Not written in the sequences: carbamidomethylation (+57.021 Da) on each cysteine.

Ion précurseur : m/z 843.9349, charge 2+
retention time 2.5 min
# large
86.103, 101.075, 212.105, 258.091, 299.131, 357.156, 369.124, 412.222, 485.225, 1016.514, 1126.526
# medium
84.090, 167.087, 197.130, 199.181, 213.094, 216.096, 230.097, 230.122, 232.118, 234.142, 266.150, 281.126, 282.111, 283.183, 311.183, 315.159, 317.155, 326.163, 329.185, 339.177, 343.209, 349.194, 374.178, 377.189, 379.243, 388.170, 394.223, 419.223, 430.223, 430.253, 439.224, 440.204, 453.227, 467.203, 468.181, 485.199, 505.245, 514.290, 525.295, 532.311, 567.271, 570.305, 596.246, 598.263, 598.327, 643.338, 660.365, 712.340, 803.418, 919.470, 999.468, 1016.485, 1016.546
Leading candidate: LSQTIQPCVQLNASK (confident)
Formula: C71H123N21O24S | Monoisotopic mass: 1685.8771 Da | Share of listed intensity explained: 29% | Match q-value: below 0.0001
Identified fragments:
y2: 234.142
b3-H2O: 311.183
b3: 329.185
PCV internal: 357.156
b4-H2O: 412.222
y4: 419.223
b4: 430.223
y5-H2O: 514.290
b5-H2O: 525.295
y5: 532.311
y6-NH3: 643.338
y6: 660.365
PCVQLN internal: 712.340
y8: 919.470
y9-NH3: 999.468
y9: 1016.514
y10-H2O: 1126.526

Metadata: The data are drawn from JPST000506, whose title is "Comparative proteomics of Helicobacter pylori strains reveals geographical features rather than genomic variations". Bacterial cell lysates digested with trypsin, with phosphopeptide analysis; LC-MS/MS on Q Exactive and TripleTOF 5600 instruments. Sample details: organism: Helicobacter pylori. Digestion protease: trypsin.